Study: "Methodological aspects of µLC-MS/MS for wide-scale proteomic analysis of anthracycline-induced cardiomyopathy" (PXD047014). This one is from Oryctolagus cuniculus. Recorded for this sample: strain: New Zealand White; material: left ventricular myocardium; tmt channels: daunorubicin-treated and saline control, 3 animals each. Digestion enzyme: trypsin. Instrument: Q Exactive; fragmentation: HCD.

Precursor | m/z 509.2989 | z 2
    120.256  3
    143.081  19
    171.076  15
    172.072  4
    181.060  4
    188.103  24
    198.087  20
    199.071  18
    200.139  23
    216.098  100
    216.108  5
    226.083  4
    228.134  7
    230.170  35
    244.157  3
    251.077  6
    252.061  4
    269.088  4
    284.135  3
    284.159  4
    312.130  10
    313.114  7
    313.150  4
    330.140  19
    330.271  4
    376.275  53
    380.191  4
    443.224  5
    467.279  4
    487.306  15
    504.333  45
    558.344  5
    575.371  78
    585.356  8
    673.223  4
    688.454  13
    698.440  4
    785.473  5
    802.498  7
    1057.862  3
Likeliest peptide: NTNIAQK[TMT6plex] [secure, 99%]
Modified residues: a TMT 6/10/11-plex tag on K7
Formula: C40[13C]4H77N12[15N]O14
Theoretical neutral mass: 1016.5817 Da
Explained intensity: 81%
Backbone bonds with an ion: 5 of 6
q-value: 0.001
From protein: Desmoplakin (DSP, G1T4V7)
Protein's organism: Oryctolagus cuniculus
Observed mass: 1016.583 Da
Stretches of unproven order: N1-T2
Peaks accounted for: b2 216.098, y3 575.371, y1 376.275, y2 504.333, intact tag 230.170, a2 188.103, internal NI-CO 200.139, b2-H2O 198.087, b3 330.140, b2-NH3 199.071, y2-NH3 487.306, y4 688.454, b3-H2O 312.130, b3-NH3 313.114, internal NI 228.134, y5 802.498, y3-NH3 558.344, y5-NH3 785.473, b4 443.224